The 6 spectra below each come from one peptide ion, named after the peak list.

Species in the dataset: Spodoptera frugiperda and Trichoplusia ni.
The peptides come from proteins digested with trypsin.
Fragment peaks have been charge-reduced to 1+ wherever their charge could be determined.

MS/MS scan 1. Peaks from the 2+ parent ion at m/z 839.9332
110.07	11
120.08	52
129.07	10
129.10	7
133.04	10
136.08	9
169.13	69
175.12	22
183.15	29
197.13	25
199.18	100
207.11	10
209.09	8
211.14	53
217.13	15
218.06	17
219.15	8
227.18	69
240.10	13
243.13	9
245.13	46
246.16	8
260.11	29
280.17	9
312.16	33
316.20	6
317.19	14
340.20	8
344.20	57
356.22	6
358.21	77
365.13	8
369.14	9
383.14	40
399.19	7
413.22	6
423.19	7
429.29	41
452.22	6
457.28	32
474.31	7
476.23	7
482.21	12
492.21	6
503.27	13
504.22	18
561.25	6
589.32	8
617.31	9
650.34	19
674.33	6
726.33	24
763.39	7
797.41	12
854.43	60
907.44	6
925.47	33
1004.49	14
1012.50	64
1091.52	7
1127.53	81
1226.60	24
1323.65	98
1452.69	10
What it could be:
1. LLEPVDSAGFFWAAR (confidence 0.99)
Matched intensity: 54% | Bond coverage: 13 of 14 | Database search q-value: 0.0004
Peak identities: 120.08 is imm(F), 129.07 is internal AG, 169.13 is internal PV-CO, 175.12 is y1, 197.13 is internal PV, 199.18 is a2, 227.18 is b2, 243.13 is internal LE, 246.16 is y2, 312.16 is internal PVD, 317.19 is y3, 356.22 is b3, 399.19 is internal PVDS, 503.27 is y4, 650.34 is y5, 797.41 is y6, 854.43 is y7, 925.47 is y8, 1012.50 is y9, 1127.53 is y10, 1226.60 is y11, 1323.65 is y12, 1452.69 is y13

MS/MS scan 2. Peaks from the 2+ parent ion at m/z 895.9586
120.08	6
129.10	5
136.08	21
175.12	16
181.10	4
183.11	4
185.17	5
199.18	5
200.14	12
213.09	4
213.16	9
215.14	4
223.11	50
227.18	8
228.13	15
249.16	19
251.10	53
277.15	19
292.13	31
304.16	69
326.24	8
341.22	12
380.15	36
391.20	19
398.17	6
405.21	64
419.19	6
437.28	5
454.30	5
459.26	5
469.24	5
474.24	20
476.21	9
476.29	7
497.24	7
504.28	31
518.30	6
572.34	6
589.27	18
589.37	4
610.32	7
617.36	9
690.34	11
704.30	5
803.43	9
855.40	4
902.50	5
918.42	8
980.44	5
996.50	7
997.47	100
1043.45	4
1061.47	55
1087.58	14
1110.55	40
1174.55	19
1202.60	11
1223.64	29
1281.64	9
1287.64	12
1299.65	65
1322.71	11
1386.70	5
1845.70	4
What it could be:
1. IYQVILPLM[Oxidation]DDNNAR (confidence 0.99)
Matched intensity: 57% | Bond coverage: 9 of 14 | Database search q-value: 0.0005
Peak identities: 136.08 is imm(Y), 175.12 is y1, 249.16 is a2, 277.15 is b2, 326.24 is internal VIL, 341.22 is internal QVI, 391.20 is internal YQV, 405.21 is b3, 454.30 is internal QVIL, 474.24 is y4, 476.29 is a4, 504.28 is b4, 589.27 is y5, 589.37 is a5, 617.36 is b5, 704.30 is y6, 997.47 is y9-CH4SO, 1043.45 is y9-H2O, 1061.47 is y9, 1110.55 is y10-CH4SO, 1174.55 is y10, 1223.64 is y11-CH4SO, 1287.64 is y11, 1299.65 is b11-H2O, 1322.71 is y12-CH4SO, 1386.70 is y12

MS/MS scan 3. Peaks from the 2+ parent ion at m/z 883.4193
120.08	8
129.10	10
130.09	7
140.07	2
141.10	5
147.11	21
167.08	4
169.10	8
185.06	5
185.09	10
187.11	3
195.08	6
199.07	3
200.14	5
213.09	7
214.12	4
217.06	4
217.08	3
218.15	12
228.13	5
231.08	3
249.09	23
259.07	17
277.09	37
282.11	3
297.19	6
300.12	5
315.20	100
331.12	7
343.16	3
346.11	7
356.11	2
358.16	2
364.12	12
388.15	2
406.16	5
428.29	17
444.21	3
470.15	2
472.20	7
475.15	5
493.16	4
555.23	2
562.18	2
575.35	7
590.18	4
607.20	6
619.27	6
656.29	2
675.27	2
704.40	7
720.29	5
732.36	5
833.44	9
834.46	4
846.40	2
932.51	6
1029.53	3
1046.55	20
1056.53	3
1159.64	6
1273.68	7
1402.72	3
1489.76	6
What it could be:
1. M[Oxidation]ESENINVEEFLPAK (confidence 0.99)
Matched intensity: 87% | Bond coverage: 13 of 14 | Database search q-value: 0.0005
Peak identities: 120.08 is imm(F), 129.10 is y1-H2O, 130.09 is y1-NH3, 141.10 is internal PA-CO, 147.11 is y1, 169.10 is internal PA, 199.07 is internal ES-H2O, 200.14 is y2-H2O, 213.09 is b2-CH4SO, 214.12 is internal NV, 217.08 is internal ES, 218.15 is y2, 228.13 is internal NI, 249.09 is a2, 259.07 is b2-H2O, 277.09 is b2, 297.19 is y3-H2O, 300.12 is b3-CH4SO, 315.20 is y3, 331.12 is internal SEN, 343.16 is internal NVE, 346.11 is b3-H2O, 358.16 is internal VEE, 364.12 is b3, 388.15 is internal EEF-H2O, 406.16 is internal EEF, 428.29 is y4, 444.21 is internal SENI, 472.20 is internal NVEE, 475.15 is b4-H2O, 493.16 is b4, 575.35 is y5, 590.18 is b5-NH3, 607.20 is b5, 656.29 is b6-CH4SO, 704.40 is y6, 720.29 is b6, 833.44 is y7, 932.51 is y8, 1029.53 is y9-NH3, 1046.55 is y9, 1159.64 is y10, 1273.68 is y11, 1402.72 is y12, 1489.76 is y13

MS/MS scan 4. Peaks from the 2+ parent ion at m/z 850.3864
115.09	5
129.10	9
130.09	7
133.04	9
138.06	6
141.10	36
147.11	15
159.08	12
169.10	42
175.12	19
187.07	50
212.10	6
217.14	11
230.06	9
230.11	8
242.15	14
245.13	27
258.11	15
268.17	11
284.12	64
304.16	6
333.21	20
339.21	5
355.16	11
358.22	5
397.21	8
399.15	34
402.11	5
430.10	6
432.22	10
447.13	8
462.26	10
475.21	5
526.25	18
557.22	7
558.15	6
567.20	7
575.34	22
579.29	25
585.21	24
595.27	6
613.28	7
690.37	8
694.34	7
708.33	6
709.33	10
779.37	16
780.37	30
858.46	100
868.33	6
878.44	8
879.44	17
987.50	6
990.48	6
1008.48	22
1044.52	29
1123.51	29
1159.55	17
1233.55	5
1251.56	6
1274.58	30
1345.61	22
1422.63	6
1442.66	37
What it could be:
1. GEAPADDGEPADLESVK (confidence 0.99)
Matched intensity: 55% | Bond coverage: 13 of 16 | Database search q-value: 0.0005
Peak identities: 129.10 is y1-H2O, 130.09 is y1-NH3, 147.11 is y1, 159.08 is a2, 187.07 is b2, 230.11 is a3, 258.11 is b3, 284.12 is internal PAD, 333.21 is y3, 355.16 is b4, 397.21 is internal PADL, 399.15 is internal PADD, 462.26 is y4, 526.25 is internal PADLE, 575.34 is y5, 585.21 is internal PADDGE, 613.28 is internal PADLES, 690.37 is y6, 858.46 is y8, 987.50 is y9, 1044.52 is y10, 1159.55 is y11, 1274.58 is y12, 1345.61 is y13, 1442.66 is y14

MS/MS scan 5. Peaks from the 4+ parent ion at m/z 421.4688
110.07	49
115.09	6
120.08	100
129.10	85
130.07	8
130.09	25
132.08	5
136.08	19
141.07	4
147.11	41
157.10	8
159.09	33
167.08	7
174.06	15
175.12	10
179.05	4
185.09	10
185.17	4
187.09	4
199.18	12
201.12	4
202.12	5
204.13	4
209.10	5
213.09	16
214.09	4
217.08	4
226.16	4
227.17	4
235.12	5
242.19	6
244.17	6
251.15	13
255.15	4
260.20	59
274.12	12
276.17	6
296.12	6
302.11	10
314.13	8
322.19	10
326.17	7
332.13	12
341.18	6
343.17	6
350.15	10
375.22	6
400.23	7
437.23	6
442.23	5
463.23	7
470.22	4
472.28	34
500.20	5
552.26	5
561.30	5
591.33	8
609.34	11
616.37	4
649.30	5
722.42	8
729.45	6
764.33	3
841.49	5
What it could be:
1. FKPSEADWLHPDIK (confidence 0.99)
Matched intensity: 76% | Bond coverage: 7 of 13 | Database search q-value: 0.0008
Peak identities: 110.07 is imm(H), 120.08 is imm(F), 129.10 is y1-H2O, 130.09 is y1-NH3, 147.11 is y1, 157.10 is internal PS-CO, 159.09 is imm(W), 167.08 is internal PS-H2O, 185.09 is internal PS, 213.09 is internal PD, 217.08 is internal SE, 226.16 is internal KP, 235.12 is internal HP, 242.19 is y2-H2O, 251.15 is internal LH, 260.20 is y2, 274.12 is internal DW-CO, 276.17 is b2, 296.12 is internal PSE-H2O, 302.11 is internal DW, 314.13 is internal PSE, 326.17 is internal PDI, 350.15 is internal HPD, 375.22 is y3, 437.23 is internal WLH, 442.23 is internal KPSE, 463.23 is internal LHPD, 472.28 is y4, 500.20 is internal PSEAD, 552.26 is internal DWLH, 591.33 is y5-H2O, 609.34 is y5, 722.42 is y6

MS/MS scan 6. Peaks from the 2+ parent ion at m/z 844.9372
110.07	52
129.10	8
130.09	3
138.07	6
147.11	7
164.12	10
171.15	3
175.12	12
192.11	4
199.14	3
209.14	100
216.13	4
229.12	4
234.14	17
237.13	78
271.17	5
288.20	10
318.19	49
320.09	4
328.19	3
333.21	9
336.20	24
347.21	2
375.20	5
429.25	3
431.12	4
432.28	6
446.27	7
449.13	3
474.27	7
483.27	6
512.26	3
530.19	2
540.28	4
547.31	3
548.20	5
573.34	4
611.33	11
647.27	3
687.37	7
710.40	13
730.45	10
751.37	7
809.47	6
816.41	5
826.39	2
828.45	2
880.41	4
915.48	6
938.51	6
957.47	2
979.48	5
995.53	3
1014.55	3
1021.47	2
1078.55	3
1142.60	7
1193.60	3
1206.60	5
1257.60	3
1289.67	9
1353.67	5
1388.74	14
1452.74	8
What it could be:
1. HVVFGAVVEGM[Oxidation]DVVSK (confidence 0.99)
Matched intensity: 83% | Bond coverage: 13 of 15 | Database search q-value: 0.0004
Peak identities: 110.07 is imm(H), 129.10 is y1-H2O, 130.09 is y1-NH3, 147.11 is y1, 171.15 is internal VV-CO, 199.14 is internal VV, 209.14 is a2, 216.13 is y2-H2O, 229.12 is internal VE, 234.14 is y2, 237.13 is b2, 318.19 is b3-H2O, 320.09 is internal GM[Oxidation]D, 328.19 is internal VVE, 333.21 is y3, 336.20 is b3, 375.20 is internal VFGA, 432.28 is y4, 449.13 is internal EGM[Oxidation]D, 483.27 is b4, 547.31 is y5, 611.33 is b6, 687.37 is y7-CH4SO, 710.40 is b7, 751.37 is y7, 809.47 is b8, 816.41 is y8-CH4SO, 880.41 is y8, 915.48 is y9-CH4SO, 938.51 is b9, 979.48 is y9, 995.53 is b10, 1014.55 is y10-CH4SO, 1078.55 is y10, 1142.60 is y12-CH4SO, 1193.60 is b12-CH4SO, 1206.60 is y12, 1257.60 is b12, 1289.67 is y13-CH4SO, 1353.67 is y13, 1388.74 is y14-CH4SO, 1452.74 is y14